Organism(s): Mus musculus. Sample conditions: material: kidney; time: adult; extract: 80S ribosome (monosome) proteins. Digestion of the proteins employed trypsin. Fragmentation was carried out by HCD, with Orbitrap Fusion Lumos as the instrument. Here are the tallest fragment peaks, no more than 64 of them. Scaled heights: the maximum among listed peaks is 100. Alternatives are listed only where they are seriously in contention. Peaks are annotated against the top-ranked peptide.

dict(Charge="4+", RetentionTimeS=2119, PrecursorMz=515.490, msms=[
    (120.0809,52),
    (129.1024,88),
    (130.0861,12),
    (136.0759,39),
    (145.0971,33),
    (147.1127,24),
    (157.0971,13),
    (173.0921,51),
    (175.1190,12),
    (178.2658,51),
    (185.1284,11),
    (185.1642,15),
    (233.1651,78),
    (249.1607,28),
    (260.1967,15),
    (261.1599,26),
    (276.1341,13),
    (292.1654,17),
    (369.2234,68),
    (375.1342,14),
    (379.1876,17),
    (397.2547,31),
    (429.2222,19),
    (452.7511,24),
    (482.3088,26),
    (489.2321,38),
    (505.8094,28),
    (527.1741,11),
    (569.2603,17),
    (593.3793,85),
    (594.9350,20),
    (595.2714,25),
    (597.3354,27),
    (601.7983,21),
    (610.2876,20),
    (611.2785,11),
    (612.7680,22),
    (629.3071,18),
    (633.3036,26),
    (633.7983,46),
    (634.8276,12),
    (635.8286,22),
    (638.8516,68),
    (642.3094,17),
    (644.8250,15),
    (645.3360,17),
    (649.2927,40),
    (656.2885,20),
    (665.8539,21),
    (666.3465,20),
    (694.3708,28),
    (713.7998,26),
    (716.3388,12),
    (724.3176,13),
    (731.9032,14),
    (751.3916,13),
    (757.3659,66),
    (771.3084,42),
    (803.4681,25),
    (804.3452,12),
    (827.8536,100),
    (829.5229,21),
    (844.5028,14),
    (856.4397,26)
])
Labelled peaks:
175.12,y1
724.32,y5
489.23,y7²⁺
569.26,y8²⁺
612.77,y9²⁺
656.29,y10²⁺
713.80,y11²⁺
771.31,y12²⁺
827.85,y13²⁺
594.94,y14³⁺
649.29,y15³⁺
249.16,a2
136.08,imm Y
595.27,y14³⁺+i
Peptide candidates:
1) IYKLDDSSC(+57.02)PRPEC(+57.02)YR, 0.99
Modified residues: carbamidomethylation on C9 and carbamidomethylation on C14 | Molecular formula: C87H135N25O29S2 | Matched intensity: 24% | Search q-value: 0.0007 | From protein: Eukaryotic translation initiation factor 2 subunit 3, Y-linked (Eif2s3y, Q9Z0N2) | Protein positions: 88-103 | Organism: Mus musculus
Apparently also in the isolation window: TAVC(+57.02)DIPPR [z=2] - b2 173.09, y3 369.22, y4 482.31, y5 597.34, y6 757.37, y7 856.44